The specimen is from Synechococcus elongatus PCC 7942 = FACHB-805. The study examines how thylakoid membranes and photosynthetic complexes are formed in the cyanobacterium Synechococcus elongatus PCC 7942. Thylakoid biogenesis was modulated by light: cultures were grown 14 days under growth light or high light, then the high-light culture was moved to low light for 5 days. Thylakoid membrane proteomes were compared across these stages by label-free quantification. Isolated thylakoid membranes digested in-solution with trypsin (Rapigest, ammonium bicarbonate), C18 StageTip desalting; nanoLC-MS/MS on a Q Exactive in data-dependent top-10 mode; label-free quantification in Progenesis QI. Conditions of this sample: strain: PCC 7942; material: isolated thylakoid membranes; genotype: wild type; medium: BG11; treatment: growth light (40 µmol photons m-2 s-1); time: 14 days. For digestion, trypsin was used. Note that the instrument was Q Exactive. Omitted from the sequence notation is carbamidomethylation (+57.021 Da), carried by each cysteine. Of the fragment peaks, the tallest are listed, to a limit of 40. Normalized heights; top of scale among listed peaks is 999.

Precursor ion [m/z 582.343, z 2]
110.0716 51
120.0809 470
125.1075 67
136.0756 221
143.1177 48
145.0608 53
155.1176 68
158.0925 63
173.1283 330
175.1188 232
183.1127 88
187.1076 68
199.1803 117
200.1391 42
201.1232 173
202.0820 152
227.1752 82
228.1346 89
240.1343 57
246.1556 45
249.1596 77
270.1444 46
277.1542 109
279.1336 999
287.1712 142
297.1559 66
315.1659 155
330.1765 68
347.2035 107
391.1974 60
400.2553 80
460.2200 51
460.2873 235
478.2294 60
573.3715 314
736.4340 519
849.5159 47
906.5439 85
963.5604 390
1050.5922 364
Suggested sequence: LSGGLYIITAR
Probability correct: 99%
Modified residues: none
Bonds covered: 10 of 10
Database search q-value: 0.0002
Measured neutral mass: 1162.671 Da
Order not fixed by the main ion series: none
Assignments: y6+ = 736.4340 | y9+ = 963.5604 | y10+ = 1050.5922 | a2+ = 173.1283 | y5+ = 573.3715 | y4+ = 460.2873 | y1+ = 175.1188 | imm Y = 136.0756 | b2+ = 201.1232 | b4+ = 315.1659 | int(SGG) = 202.0820 | a4+ = 287.1712 | int(II-CO) = 199.1803 | int(LY) = 277.1542 | y3+ = 347.2035 | int(GGL) = 228.1346 | b2-H2O+ = 183.1127 | y8+ = 906.5439 | int(II) = 227.1752 | int(LY-CO) = 249.1596 | y3-NH3+ = 330.1765 | b4-H2O+ = 297.1559 | y1-NH3+ = 158.0925 | int(GGLY) = 391.1974 | b3-H2O+ = 240.1343 | int(SG) = 145.0608 | y7+ = 849.5159 | y2+ = 246.1556